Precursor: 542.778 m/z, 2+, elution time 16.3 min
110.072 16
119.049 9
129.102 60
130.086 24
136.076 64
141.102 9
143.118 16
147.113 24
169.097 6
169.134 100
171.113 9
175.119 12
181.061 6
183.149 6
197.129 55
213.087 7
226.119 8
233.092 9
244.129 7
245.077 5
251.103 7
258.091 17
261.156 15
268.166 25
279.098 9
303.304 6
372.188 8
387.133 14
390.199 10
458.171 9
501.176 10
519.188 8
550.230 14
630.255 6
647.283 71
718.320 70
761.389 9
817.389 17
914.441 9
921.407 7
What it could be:
#1 VAPVAPC(+57.02)ENK [99%]
PTMs: carbamidomethylation on C7 | Monoisotopic mass: 1083.5383 Da | Bond coverage: 8 of 9 | Observed mass: 1083.541 Da | Order not shown by the fragments: V1-A2
Interpreted peaks:
| m/z | ion |
|---|---|
| 129.102 | y1-H2O |
| 130.086 | y1-NH3 |
| 141.102 | int. AP-CO |
| 143.118 | a2 |
| 147.113 | y1 |
| 169.097 | int. AP |
| 169.134 | int. PV-CO |
| 171.113 | b2 |
| 197.129 | int. PV |
| 244.129 | y2-NH3 |
| 258.091 | int. PC(+57.02) |
| 261.156 | y2 |
| 268.166 | b3 |
| 372.188 | y3-H2O |
| 387.133 | int. PC(+57.02)E |
| 390.199 | y3 |
| 458.171 | int. APC(+57.02)E |
| 501.176 | int. PC(+57.02)EN |
| 550.230 | y4 |
| 630.255 | y5-NH3 |
| 647.283 | y5 |
| 718.320 | y6 |
| 817.389 | y7 |
| 914.441 | y8 |
| 921.407 | b9-NH3 |

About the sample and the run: Sample organism: Mus musculus. Sample details: strain: C57BL/6J; material: isolated lung alveolar type 2 cells; genotype: wild type (WT/CreERT). Protein digestion was performed with trypsin. Mass spectrometer Q Exactive HF, fragmentation HCD.